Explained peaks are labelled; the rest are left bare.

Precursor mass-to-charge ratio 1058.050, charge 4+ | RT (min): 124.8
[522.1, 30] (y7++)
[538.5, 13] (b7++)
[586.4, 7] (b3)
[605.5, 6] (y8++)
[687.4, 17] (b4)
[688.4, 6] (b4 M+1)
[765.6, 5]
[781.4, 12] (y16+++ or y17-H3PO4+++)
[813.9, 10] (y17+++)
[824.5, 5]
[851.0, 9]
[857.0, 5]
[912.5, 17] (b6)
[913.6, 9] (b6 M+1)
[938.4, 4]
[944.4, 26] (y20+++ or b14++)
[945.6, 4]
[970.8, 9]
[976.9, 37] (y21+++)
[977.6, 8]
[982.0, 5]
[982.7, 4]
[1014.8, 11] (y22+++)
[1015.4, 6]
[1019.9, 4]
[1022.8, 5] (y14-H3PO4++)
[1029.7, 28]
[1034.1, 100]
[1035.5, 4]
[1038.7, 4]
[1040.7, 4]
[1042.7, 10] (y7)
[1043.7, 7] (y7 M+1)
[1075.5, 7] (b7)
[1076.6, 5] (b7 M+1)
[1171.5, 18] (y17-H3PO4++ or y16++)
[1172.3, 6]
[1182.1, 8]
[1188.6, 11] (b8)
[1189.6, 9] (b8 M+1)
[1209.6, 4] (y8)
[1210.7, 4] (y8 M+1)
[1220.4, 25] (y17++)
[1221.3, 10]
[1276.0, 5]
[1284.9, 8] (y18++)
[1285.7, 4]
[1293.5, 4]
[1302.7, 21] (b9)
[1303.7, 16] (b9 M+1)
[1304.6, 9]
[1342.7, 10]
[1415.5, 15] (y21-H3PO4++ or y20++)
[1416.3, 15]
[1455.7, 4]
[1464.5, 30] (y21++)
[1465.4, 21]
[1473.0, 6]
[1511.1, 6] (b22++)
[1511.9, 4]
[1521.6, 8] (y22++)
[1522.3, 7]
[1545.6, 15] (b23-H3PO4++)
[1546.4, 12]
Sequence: [TMT6plex]-EVQTPQYLNPFDEPEAFVTIK[TMT6plex]DS[Phospho]PPQSTK[TMT6plex]R - 0.95
Modified residues: a TMT 6/10/11-plex tag on the N-terminus, a TMT 6/10/11-plex tag on K21, phosphorylation on S23 and a TMT 6/10/11-plex tag on K29
Elemental formula: C179[13C]12H298N42[15N]3O60P
Calculated monoisotopic mass: 4228.1702 Da
Explained intensity: 56%
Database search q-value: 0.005
Protein: EH domain-binding protein 1 (EHBP1, Q8NDI1)
Protein's organism: Homo sapiens
Order not fixed by the main ion series: E1-Q3, P5-Q6, P10-D12, P14-D22, P24-R30

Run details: Sample origin: Homo sapiens. Recorded for this sample: fraction: 2. Protein cleavage by trypsin. Spectra were recorded on Orbitrap Fusion Lumos using CID fragmentation. Expect fragment mass errors of up to 0.5 m/z.